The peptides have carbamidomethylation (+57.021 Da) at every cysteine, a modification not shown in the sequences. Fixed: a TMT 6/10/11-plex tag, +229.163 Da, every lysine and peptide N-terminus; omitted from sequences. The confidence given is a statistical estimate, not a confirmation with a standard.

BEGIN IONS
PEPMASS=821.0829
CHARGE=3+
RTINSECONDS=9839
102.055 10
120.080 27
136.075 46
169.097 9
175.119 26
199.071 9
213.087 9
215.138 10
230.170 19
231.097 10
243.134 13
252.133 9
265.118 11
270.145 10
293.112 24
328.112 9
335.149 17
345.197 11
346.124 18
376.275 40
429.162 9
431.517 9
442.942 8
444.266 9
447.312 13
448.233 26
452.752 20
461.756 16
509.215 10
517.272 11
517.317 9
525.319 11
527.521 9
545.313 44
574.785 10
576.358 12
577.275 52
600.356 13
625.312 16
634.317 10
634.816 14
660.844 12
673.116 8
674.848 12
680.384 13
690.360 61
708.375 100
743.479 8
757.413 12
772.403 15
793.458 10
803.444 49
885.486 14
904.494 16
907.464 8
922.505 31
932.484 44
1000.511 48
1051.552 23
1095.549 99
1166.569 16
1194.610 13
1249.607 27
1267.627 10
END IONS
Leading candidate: DVTYLTEDTVYEILELCR (confidence 99%)
Precursor error: -1.1 ppm
Bonds covered: 16 of 17
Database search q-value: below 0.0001
From protein: Ubiquitin-protein ligase E3A (UBE3A, A0ABI7XAC8)
Protein positions: 169-186
Protein's organism: Felis catus
Observed mass: 2460.227 Da
Order not shown by the fragments: L5-T6
Fragment matches: 102.06 immonium E | 136.08 immonium Y | 175.12 y1 | 213.09 int(TE-H2O) | 215.14 int(LT) | 230.17 whole tag | 231.10 int(TE) | 243.13 int(EI) | 265.12 int(TY) | 293.11 int(YE) | 328.11 int(TED-H2O) | 335.15 y2 | 345.20 b1 | 346.12 int(TED) | 444.27 b2 | 448.23 y3 | 517.32 a3 | 545.31 b3 | 577.28 y4 | 680.38 a4 | 690.36 y5 | 708.38 b4 | 803.44 y6 | 904.49 b6-H2O | 922.51 b6 | 932.48 y7 | 1051.55 b7 | 1095.55 y8 | 1166.57 b8 | 1194.61 y9 | 1249.61 b9-H2O | 1267.63 b9

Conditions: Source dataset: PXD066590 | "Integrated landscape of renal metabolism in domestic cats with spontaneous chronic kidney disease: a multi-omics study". The sample derives from Felis catus. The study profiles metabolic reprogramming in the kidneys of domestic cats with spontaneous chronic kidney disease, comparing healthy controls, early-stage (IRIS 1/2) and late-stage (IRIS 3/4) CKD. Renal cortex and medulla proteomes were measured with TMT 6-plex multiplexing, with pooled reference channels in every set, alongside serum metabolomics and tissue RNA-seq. Experimental condition: material: kidney cortex. Digestion protease: trypsin. Instrument | Orbitrap Fusion Lumos.